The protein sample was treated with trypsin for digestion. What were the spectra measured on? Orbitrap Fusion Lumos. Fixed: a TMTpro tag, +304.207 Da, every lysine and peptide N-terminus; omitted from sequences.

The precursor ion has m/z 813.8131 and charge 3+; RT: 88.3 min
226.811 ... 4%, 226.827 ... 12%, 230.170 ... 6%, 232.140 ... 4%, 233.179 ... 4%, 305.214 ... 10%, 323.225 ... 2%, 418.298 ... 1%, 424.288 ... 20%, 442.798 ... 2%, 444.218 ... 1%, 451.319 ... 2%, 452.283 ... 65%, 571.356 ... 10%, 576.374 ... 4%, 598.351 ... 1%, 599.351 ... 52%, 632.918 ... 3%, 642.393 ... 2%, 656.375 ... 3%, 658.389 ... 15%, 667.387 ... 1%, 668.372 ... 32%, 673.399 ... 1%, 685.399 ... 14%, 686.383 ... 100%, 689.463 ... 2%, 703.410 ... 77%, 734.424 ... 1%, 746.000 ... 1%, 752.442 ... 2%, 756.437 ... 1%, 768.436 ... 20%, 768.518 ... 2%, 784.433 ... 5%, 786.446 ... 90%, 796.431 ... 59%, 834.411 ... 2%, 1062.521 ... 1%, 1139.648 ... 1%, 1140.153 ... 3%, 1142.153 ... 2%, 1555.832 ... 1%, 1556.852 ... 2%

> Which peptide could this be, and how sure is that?
FKPGLILLDNYLPDGR [99%]

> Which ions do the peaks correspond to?
y2 +GR at 232.140, y4 +PD at 444.218, y7 +NYL at 834.411, y9 +LD at 1062.521, y14 at 1555.832, b1 +F at 452.283, b2(2+) +K at 442.798, b5(2+) +PGL at 576.374, b6(2+) +I at 632.918, b7(2+) +L at 689.463, b8(2+) +L at 746.000, a1 at 424.288, whole tag at 305.214

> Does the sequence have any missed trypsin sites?
Zero missed sites.

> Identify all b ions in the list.
b1, b2, b5, b6, b7 and b8.

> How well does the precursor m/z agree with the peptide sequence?
The calculated m/z comes out at 813.8134, for an error of -0.3 ppm.

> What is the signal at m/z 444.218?
Ion y4 is the peak at m/z 444.218: the last 4 residues (PDGR), charge 1+.